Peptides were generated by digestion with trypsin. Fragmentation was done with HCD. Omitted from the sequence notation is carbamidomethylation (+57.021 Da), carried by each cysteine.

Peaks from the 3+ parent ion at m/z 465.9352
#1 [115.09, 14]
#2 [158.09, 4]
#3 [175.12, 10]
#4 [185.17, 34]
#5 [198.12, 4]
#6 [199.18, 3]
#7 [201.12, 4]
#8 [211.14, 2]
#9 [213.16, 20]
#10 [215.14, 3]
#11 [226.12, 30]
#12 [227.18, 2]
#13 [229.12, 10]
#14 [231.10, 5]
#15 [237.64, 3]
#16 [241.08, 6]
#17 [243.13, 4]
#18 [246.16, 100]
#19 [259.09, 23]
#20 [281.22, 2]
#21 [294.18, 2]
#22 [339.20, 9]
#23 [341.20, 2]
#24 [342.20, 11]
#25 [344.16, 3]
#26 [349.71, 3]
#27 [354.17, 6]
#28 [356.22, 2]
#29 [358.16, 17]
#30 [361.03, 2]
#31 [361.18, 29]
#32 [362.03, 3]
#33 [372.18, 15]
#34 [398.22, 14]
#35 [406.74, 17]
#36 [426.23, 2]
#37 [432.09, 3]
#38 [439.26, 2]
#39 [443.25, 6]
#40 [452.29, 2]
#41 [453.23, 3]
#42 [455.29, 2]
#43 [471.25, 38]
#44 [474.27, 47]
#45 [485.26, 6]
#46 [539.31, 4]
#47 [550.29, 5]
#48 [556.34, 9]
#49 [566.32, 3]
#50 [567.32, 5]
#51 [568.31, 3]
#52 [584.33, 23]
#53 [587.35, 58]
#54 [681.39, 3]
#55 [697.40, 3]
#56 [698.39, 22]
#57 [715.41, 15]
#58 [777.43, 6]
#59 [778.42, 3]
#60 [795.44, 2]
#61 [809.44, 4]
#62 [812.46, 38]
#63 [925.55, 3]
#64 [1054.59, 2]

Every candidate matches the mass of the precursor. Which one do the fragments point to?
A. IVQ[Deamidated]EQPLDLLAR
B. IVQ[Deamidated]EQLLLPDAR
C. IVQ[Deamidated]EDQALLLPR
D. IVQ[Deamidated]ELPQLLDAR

Best fit: D
Ion matches (b and y): 10 for A, 8 for B, 6 for C and 18 for D.

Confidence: firm, 99%
Fragment ions: {"158.09": "y1-17", "175.12": "y1", "185.17": "a2", "198.12": "int(PQ-28)", "199.18": "int(LL-28)", "211.14": "int(LP)", "213.16": "b2", "215.14": "int(EL-28)", "226.12": "int(PQ)", "227.18": "int(LL)", "231.10": "int(Q[Deamidated]E-28)", "237.64": "y4(2+)", "241.08": "int(Q[Deamidated]E-18)", "243.13": "int(EL)", "246.16": "y2", "259.09": "int(Q[Deamidated]E)", "294.18": "y5(2+)", "339.20": "int(LPQ)", "342.20": "b3", "344.16": "y3-17", "354.17": "int(Q[Deamidated]EL-18)", "358.16": "int(VQ[Deamidated]E)", "361.18": "y3", "372.18": "int(Q[Deamidated]EL)", "398.22": "y7-17(2+)", "406.74": "y7(2+)", "443.25": "a4", "452.29": "int(LPQL)", "453.23": "b4-18", "471.25": "b4", "474.27": "y4", "556.34": "a5", "566.32": "b5-18", "567.32": "int(PQLLD)", "584.33": "b5", "587.35": "y5", "681.39": "b6", "697.40": "y6-18", "698.39": "y6-17", "715.41": "y6", "795.44": "y7-17", "809.44": "b7", "812.46": "y7", "925.55": "y8", "1054.59": "y9"}